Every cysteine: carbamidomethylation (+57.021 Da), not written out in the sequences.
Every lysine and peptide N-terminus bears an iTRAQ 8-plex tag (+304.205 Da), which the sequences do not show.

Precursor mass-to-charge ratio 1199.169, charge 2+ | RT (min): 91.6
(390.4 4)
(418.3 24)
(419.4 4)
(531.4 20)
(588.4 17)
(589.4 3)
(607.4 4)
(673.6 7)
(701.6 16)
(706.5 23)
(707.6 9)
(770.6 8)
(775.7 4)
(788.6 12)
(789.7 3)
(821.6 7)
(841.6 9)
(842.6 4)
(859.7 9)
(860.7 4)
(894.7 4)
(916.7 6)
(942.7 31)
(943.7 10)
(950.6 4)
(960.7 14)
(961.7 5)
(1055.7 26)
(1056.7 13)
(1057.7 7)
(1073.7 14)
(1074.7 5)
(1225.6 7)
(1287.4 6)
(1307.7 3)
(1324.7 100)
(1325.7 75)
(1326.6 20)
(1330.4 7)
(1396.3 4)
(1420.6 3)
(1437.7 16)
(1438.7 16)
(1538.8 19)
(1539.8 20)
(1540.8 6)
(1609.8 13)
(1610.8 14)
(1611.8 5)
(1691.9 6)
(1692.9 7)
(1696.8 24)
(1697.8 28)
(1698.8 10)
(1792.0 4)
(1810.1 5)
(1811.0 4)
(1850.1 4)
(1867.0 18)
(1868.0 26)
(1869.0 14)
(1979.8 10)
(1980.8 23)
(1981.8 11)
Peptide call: LIGLSATLPNYEDVATFLR - 0.99
Elemental formula: C103[13C]7H177N26[15N]O32
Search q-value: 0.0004
Neutral mass: 2396.323 Da
Order taken from the database: P9-Y11, A15-R19
Fragment annotation:
y11+: 1324.7
y11+ iso1: 1325.7
b7-H2O+: 942.7
y15+ iso1: 1697.8
y17+ iso1: 1868.0
b8-H2O+: 1055.7
b1+: 418.3
y15+: 1696.8
y6+: 706.5
b2+: 531.4
y13+ iso1: 1539.8
y13+: 1538.8
y17+: 1867.0
b3+: 588.4
y12+ iso1: 1438.7
y12+: 1437.7
b4+: 701.6
b7+: 960.7
b8+: 1073.7
y14+ iso1: 1610.8
b8-H2O+ iso1: 1056.7
y14+: 1609.8
b5+: 788.6
b7-H2O+ iso1: 943.7
b6-H2O+: 841.6
y6+ iso1: 707.6
b6+: 859.7
b5-H2O+: 770.6
y7+: 821.6
b13+ iso1: 1692.9
a4+: 673.6
b13+: 1691.9
b7+ iso1: 961.7
b8+ iso1: 1074.7
y16+: 1810.1
b1+ iso1: 419.4
y8+: 950.6
b6+ iso1: 860.7
a1+: 390.4
y16+ iso1: 1811.0
y5+: 607.4
y16-H2O+: 1792.0
y17-NH3+: 1850.1
y11-NH3+: 1307.7
b5+ iso1: 789.7

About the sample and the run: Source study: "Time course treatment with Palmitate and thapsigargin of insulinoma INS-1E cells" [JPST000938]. Sample source (organism): Rattus rattus. Experimental condition: material: INS-1E insulinoma cells; strain: INS-1E. The protease used was trypsin. Instrument used: LTQ Orbitrap Velos. Fragmentation used: CID. Fragment tolerance: 0.5 m/z.